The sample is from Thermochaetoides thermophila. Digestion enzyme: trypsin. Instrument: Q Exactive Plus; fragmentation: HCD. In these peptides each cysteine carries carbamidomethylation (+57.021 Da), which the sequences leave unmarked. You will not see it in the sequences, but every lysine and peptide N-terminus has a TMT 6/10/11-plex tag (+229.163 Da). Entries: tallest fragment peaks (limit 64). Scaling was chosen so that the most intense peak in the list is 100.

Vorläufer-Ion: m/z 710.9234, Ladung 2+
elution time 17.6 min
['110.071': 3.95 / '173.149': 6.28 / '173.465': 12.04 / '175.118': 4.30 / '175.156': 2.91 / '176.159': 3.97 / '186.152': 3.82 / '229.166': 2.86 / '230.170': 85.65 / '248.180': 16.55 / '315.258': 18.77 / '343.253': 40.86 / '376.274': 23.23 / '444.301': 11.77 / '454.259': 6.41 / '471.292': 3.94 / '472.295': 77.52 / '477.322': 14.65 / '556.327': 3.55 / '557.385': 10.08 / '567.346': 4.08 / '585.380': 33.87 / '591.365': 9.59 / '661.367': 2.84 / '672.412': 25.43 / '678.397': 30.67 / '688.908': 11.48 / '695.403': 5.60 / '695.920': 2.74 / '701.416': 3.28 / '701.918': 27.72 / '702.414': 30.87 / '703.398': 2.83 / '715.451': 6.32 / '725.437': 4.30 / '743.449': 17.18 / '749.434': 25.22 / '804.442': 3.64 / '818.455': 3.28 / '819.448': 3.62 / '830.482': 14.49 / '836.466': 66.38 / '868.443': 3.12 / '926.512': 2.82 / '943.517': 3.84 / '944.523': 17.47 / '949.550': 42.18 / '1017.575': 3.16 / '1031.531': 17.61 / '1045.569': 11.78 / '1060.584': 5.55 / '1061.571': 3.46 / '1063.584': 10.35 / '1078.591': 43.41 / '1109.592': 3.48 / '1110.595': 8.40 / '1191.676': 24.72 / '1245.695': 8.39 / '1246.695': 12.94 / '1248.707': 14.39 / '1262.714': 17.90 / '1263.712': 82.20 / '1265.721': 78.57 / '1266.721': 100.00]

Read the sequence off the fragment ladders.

Precursor m/z 710.9234 at 2+ works out to 1419.832 Da neutral mass.

y ions read from the C-terminal end; the starting point is water plus a proton (19.018):
y1 376.274: +357.256 = K(+229.16)
y2 477.322: +101.048 = T
y3 591.365: +114.043 = N
y4 678.397: +87.032 = S
y5 749.434: +71.037 = A
y6 836.466: +87.032 = S
y7 949.550: +113.084 = L/I
y8 1078.591: +129.041 = E
How far from the last y ion to MH+? 342.25 = L/I with the terminal +229.16

Reading from the N-terminal end, the b series starts at a proton (1.007):
b1 343.253: +342.246 = L/I with the terminal +229.16
b2 472.295: +129.042 = E
b3 585.380: +113.085 = L/I
b4 672.412: +87.032 = S
b5 743.449: +71.037 = A
b6 830.482: +87.033 = S
b7 944.523: +114.041 = N
b8 1045.569: +101.046 = T
Difference between MH+ less water and the last b ion: 357.26 = K(+229.16)

The peptide assignment is LEISASNTK, for which the calculated mass is 1419.834 Da. The masses do not tell L from I, so that choice is not read from the ladders.

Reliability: 99%
Annotated peaks: y1 +K (376.274); y2 +T (477.322); y3 +N (591.365); y4 +S (678.397); y5 +A (749.434); y6 +S (836.466); y7 +I (949.550); y8 +E (1078.591); b1 +L (343.253); b2 +E (472.295); b3 +I (585.380); b4 +S (672.412); b5 +A (743.449); b6 +S (830.482); b7 +N (944.523); b8 +T (1045.569); y4-NH3 (661.367); y6-H2O (818.455); y8-H2O (1060.584); y8-NH3 (1061.571); b5-H2O (725.437); b7-H2O (926.512); a1 (315.258); a2 (444.301); a3 (557.385); a5 (715.451); a8 (1017.575); precursor-H2O^2 (701.918); precursor-NH3^2 (702.414); whole tag (230.170)